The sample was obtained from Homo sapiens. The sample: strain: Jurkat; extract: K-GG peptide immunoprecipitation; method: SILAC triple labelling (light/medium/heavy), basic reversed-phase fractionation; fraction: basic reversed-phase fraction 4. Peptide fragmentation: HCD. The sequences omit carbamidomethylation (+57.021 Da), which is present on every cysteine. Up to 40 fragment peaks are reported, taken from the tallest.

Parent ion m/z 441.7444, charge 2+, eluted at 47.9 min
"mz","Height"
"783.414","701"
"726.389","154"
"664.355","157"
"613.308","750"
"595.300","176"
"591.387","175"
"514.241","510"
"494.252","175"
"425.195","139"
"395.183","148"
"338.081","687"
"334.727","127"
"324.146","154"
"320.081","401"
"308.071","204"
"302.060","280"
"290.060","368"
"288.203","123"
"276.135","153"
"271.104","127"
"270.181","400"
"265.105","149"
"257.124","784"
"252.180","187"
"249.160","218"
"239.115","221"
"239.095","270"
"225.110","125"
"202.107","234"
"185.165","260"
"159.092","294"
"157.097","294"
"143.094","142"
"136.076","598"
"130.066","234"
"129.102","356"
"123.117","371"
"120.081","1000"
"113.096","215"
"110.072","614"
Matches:
  VGIVAWHT - 99%
Molecular formula: C42H63N11O10
Share of listed intensity explained: 46%
Cleavages seen: 5 of 7
From protein: Coronin-1A (CORO1A, P31146)
Protein positions: 134-141
Observed mass: 881.474 Da
Residues whose order the peaks leave open: A5-W6, H7-T8
Annotation: 110.072 [immonium H] | 129.102 [a(2)] | 157.097 [b(2)] | 159.092 [immonium W] | 239.115 [y(2)-H2O] | 257.124 [y(2)] | 270.181 [b(3)] | 324.146 [internal-WH] | 395.183 [internal-AWH] | 425.195 [y(3)-H2O] | 494.252 [internal-VAWH] | 514.241 [y(4)] | 595.300 [y(5)-H2O] | 613.308 [y(5)] | 726.389 [y(6)] | 783.414 [y(7)]